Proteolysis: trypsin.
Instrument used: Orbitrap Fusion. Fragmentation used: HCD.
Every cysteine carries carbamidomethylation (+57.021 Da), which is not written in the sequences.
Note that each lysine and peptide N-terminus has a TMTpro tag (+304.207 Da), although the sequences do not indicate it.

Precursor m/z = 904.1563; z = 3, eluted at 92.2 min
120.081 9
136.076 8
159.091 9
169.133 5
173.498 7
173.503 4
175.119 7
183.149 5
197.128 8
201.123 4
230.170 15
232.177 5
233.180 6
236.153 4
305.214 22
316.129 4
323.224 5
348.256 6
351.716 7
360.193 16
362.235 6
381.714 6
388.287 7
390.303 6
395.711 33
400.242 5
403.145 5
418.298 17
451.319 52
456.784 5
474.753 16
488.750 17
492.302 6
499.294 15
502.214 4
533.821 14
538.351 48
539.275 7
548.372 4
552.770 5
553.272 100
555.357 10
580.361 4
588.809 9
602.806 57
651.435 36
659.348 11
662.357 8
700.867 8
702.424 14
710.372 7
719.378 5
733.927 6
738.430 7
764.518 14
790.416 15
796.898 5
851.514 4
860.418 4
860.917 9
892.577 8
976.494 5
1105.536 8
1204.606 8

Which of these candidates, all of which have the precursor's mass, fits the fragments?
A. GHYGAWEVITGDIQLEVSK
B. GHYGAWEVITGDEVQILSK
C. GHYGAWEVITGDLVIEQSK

B - GHYGAWEVITGDEVQILSK.

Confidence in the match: 99%
Explained peaks: 553.272 b7++ | 602.806 b8++ | 451.319 y1 | 538.351 y2 | 651.435 y3 | 395.711 b5++ | 305.214 tag ion | 488.750 b6++ | 360.193 b4++ | 499.294 b2 | 790.416 b5 | 764.518 y4 | 659.348 b9++ | 159.091 imm(W) | 662.357 b3 | 892.577 y5 | 700.867 b10-H2O++ | 136.076 imm(Y) | 1105.536 b7 | 1204.606 b8 | 362.235 b1 | 719.378 b4 | 403.145 internal TGDE | 976.494 b6 | 201.123 internal LS | 860.418 b13++ | 316.129 internal WE